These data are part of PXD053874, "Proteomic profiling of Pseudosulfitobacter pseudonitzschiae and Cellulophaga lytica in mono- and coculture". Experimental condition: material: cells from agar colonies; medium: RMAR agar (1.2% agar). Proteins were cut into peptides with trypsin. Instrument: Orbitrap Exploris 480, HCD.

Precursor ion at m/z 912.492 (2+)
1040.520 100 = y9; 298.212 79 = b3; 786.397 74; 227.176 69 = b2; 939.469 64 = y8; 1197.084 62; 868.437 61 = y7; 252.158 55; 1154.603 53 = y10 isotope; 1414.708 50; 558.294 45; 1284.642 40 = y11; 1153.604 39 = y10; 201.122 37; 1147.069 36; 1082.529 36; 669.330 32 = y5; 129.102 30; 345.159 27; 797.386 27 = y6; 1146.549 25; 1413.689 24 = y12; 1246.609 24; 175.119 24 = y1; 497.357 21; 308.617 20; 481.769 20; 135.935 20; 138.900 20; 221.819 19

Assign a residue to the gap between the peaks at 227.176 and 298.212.
The difference is 71.036, which corresponds to alanine (A), residue mass 71.037.

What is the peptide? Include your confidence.
ILAIEMLTAAQAFEFR (secure, 99%)

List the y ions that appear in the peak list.
y1, y5, y6, y7, y8, y9, y10, y11 and y12.